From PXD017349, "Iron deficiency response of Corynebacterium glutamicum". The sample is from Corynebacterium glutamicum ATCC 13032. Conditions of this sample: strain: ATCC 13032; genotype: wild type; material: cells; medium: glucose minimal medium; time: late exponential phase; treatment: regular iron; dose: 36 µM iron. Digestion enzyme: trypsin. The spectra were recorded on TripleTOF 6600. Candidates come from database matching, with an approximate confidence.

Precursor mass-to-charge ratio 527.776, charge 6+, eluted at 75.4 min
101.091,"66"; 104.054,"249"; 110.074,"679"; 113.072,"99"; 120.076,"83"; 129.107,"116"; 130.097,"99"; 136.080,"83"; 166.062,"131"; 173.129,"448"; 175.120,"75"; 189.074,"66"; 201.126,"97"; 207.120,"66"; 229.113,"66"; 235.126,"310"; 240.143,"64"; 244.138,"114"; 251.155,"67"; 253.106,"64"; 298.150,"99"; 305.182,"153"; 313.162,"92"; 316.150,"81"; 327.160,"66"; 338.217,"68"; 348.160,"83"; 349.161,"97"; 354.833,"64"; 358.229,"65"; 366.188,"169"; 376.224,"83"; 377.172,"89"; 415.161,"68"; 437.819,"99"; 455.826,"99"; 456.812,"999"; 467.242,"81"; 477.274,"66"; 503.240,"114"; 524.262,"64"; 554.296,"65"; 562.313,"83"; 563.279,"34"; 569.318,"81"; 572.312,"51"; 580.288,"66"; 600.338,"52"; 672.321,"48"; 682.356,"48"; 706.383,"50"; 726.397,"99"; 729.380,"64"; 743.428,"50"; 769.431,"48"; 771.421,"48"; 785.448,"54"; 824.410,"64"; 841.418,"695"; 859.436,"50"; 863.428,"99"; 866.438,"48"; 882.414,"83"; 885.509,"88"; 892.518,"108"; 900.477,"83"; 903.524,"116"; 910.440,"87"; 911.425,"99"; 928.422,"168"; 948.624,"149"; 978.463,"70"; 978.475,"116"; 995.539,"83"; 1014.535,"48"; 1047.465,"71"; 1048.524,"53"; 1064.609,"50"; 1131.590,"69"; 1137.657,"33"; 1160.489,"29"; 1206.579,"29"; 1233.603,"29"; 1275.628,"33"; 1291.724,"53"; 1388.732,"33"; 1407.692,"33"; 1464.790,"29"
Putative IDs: {"SLDLHPERTIEDSIVGMMPHNKLTAASAK": "90%"}
Elemental formula: C135H225N39O44S2
Intensity explained: 24%
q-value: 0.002
From protein: Large ribosomal subunit protein uL13 (rplM, Q8NST6)
Organism: Corynebacterium glutamicum
Precursor neutral mass: 3160.612 Da
Labelled peaks:
m/z 104.054: Imm-M
m/z 110.074: Imm-H
m/z 173.129: a2
m/z 201.126: b2
m/z 305.182: y3
m/z 316.150: b3
m/z 349.161: internal PHN
m/z 376.224: y4
m/z 467.242: y13+++
m/z 569.318: y11++
m/z 885.509: y9-H2O
m/z 903.524: y9
m/z 1048.524: y20-NH3++
m/z 1137.657: y11